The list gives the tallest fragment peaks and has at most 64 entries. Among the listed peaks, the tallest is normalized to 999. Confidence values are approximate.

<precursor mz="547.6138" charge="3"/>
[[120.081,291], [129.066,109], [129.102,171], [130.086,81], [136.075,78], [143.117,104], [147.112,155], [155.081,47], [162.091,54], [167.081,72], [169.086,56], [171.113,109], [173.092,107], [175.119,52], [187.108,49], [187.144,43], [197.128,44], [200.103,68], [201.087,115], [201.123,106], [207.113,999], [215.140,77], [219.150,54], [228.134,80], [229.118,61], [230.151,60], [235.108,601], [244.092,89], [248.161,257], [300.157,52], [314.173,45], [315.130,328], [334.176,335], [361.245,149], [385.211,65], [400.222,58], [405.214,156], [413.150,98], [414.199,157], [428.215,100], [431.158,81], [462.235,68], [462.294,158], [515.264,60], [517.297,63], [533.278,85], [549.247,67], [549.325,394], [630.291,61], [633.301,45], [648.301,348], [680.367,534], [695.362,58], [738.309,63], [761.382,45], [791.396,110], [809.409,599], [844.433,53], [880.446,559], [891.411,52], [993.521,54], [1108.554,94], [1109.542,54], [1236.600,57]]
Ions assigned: 147.112 = y1; 248.161 = y2; 361.245 = y3; 462.294 = y4; 549.325 = y5; 680.367 = y6; 809.409 = y7; 880.446 = y8; 993.521 = y9; 1108.554 = y10; 1236.600 = y12; 235.108 = b2; 334.176 = b3; 405.214 = b4; 462.235 = b5; 533.278 = b6; 648.301 = b7; 761.382 = b8; 129.102 = y1-18; 130.086 = y1-17; 230.151 = y2-18; 791.396 = y7-18; 515.264 = b6-18; 630.291 = b7-18; 207.113 = a2; 129.066 = internal AG; 143.117 = internal VA-28; 171.113 = internal VA; 173.092 = internal AE-28; 187.144 = internal TL-28; 197.128 = internal TL-18; 200.103 = internal AGA; 201.087 = internal AE; 201.123 = internal DI-28; 215.140 = internal TL; 228.134 = internal VAG; 229.118 = internal DI; 244.092 = internal GAD; 300.157 = internal ADI; 314.173 = internal IAE; 315.130 = internal AGAD; 120.081 = imm. F
Top hit: SFVAGADIAEMSTLTK (prob. 0.99)
Monoisotopic mass: 1639.8127 Da | Source protein: short-chain-enoyl-CoA hydratase (crt, B0M9N3) | Position in protein: 58-73 | Taxon: Anaerostipes caccae | Measured neutral mass: 1639.820 Da | Order taken from the database: S1-F2

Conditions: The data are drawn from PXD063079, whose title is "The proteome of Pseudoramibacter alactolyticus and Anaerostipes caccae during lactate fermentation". The study's record names Anaerostipes caccae and Pseudoramibacter alactolyticus. Sample conditions: material: cells; time: mid-exponential phase. Protease for the digest: trypsin. Spectra were recorded on Q Exactive using HCD fragmentation.